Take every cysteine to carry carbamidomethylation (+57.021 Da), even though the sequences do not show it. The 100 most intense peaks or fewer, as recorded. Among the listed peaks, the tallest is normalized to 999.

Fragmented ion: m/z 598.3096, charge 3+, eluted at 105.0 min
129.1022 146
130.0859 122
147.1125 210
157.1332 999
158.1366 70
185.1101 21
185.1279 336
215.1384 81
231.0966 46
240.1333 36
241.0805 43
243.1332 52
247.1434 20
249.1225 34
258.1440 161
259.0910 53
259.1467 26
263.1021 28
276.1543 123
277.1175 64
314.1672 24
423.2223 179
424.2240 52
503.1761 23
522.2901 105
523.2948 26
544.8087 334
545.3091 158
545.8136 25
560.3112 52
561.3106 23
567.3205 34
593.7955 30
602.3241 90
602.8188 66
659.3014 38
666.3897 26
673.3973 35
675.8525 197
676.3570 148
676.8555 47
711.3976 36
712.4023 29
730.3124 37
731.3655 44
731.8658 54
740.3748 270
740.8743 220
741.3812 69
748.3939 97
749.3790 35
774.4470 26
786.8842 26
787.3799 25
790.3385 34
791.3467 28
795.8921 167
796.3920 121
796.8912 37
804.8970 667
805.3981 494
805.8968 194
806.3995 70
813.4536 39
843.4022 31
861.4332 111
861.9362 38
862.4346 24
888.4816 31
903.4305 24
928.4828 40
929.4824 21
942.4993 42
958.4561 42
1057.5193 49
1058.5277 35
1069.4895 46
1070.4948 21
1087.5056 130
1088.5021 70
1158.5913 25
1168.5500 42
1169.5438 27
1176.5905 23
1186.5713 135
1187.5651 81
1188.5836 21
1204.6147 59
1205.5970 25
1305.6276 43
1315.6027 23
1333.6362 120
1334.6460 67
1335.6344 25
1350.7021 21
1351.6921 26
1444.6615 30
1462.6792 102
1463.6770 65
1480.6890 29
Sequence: ALEEFDARLPEVFEK, probability 0.99
Modified residues: none
Theoretical neutral mass: 1791.9043 Da
Explained intensity: 75%
Bonds covered: 11 of 14
Species: Bacillus atrophaeus
Measured neutral mass: 1791.907 Da
Order not shown by the fragments: A7-L9, P10-E11
Marked peaks: y1-18 129.1022; y1-17 130.0859; y1 147.1125; a2 157.1332; a2 iso1 158.1366; b2 185.1279; internal LE-28 215.1384; internal EE-28 231.0966; internal EE-18 241.0805; internal LE 243.1332; internal VF 247.1434; internal EF-28 249.1225; y2-18 258.1440; internal EE 259.0910; y2-18 iso1 259.1467; internal FD 263.1021; y2 276.1543; internal EF 277.1175; b3 314.1672; y3 423.2223; y3 iso1 424.2240; y4 522.2901; y4 iso1 523.2948; y9(2+) 544.8087; y9(2+) iso1 545.3091; y9(2+) iso2 545.8136; y10(2+) 602.3241; y11(2+) 675.8525; y11(2+) iso1 676.3570; y11(2+) iso2 676.8555; y6-17 731.3655; y12-17(2+) 731.8658; y12(2+) 740.3748; y12(2+) iso1 740.8743; y12(2+) iso2 741.3812; y6 748.3939; y13-18(2+) 795.8921; y13-18(2+) iso1 796.3920; y13-18(2+) iso2 796.8912; y13(2+) 804.8970; y13(2+) iso1 805.3981; y13(2+) iso2 805.8968; y13(2+) iso3 806.3995; y14(2+) 861.4332; y14(2+) iso1 861.9362; y14(2+) iso2 862.4346; y11 1350.7021

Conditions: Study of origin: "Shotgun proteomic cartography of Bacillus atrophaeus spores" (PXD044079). Derived from Bacillus atrophaeus ATCC 9372. Cleavage enzyme: trypsin. Which instrument? Q Exactive HF.